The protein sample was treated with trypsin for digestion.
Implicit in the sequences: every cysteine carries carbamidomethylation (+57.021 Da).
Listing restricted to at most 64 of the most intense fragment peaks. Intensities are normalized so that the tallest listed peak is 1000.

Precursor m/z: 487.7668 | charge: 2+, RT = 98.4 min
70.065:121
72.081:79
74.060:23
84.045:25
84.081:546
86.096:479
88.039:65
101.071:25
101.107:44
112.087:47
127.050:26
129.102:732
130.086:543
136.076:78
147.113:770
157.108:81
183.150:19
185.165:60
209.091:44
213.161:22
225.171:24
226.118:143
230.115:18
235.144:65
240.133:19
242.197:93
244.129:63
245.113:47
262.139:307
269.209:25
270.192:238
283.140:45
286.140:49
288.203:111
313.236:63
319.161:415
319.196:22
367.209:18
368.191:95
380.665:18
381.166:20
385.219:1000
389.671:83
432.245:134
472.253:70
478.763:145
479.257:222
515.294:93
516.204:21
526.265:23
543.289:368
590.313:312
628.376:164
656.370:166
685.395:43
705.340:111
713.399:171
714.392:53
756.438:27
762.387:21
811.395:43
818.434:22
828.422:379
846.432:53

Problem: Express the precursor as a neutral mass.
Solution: M = (m/z − 1.00728) × 2 = 973.519 Da.

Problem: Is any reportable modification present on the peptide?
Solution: Yes, the following: deamidation on N3.

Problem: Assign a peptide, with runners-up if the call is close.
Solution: RLN[Deamidated]SALGDK (confidence 99%)

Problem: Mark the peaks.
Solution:
- 84.081: imm K-NH3
- 86.096: imm L/I
- 88.039: imm D
- 101.107: imm K
- 112.087: imm R-NH3
- 129.102: y1-H2O
- 130.086: y1-NH3
- 147.113: y1
- 242.197: a2
- 244.129: y2-H2O
- 245.113: y2-NH3
- 262.139: y2
- 270.192: b2
- 286.140: internal LGD
- 319.161: y3
- 367.209: b3-H2O
- 368.191: b3-NH3
- 385.219: b3
- 432.245: y4
- 472.253: b4
- 478.763: prec-H2O++
- 479.257: prec-NH3++
- 515.294: a5
- 526.265: b5-NH3
- 543.289: b5
- 590.313: y6
- 628.376: a6
- 656.370: b6
- 685.395: a7
- 705.340: y7
- 713.399: b7
- 811.395: b8-NH3
- 828.422: b8

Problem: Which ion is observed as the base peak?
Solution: At m/z 385.219 the ion is b3, which denotes the first 3 residues (RLN), charge 1+.

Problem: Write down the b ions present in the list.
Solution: b2, b3, b4, b5, b6, b7 and b8.